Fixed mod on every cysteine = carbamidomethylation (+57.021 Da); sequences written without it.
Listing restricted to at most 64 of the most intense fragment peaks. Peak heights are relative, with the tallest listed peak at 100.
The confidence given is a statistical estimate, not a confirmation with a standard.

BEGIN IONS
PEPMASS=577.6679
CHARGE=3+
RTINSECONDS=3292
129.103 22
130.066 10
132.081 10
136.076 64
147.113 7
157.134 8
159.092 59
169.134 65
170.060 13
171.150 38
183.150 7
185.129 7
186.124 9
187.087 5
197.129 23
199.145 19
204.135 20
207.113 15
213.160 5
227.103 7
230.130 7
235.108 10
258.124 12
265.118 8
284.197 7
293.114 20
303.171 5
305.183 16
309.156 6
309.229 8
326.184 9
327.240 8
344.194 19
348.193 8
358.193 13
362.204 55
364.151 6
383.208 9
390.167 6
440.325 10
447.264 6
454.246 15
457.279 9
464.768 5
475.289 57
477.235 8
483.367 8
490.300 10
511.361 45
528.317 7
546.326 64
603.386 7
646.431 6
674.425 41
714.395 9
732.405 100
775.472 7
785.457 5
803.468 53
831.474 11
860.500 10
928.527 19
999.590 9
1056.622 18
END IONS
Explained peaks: 147.113 y1; 204.135 y2; 305.183 y3; 362.204 y4; 475.289 y5; 546.326 y6; 732.405 y7; 831.474 y8; 928.527 y9; 464.768 y9++; 327.240 b3; 440.325 b4; 511.361 b5; 674.425 b6; 803.468 b7; 999.590 b9; 129.103 y1-H2O; 186.124 y2-H2O; 344.194 y4-H2O; 457.279 y5-H2O; 528.317 y6-H2O; 714.395 y7-H2O; 358.193 y7-NH3++; 309.229 b3-H2O; 785.457 b7-H2O; 483.367 a5; 646.431 a6; 775.472 a7; 157.134 internal-LA-CO; 169.134 internal-PV-CO; 171.150 internal-VV-CO; 185.129 internal-LA; 197.129 internal-PV; 199.145 internal-VV; 207.113 internal-AY-CO; 213.160 internal-VL; 227.103 internal-EP; 230.130 internal-WA-CO; 235.108 internal-AY; 258.124 internal-WA; 265.118 internal-YE-CO; 284.197 internal-VLA; 293.114 internal-YE; 348.193 internal-LAY; 364.151 internal-AYE; 383.208 internal-PVW; 390.167 internal-YEP; 447.264 internal-VLAY; 454.246 internal-PVWA; 477.235 internal-LAYE; 136.076 immonium Y; 159.092 immonium W
Match: KVVLAYEPVWAIGTGK, near certain
Formula: C83H131N19O21
Precursor error: +3.0 ppm
Matched intensity: 91%
From protein: Triosephosphate isomerase (TPI1, P60174)
Location: 160-175
Residues the ladder does not order: K1-V3

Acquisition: Organism: Homo sapiens. Frag. method: HCD.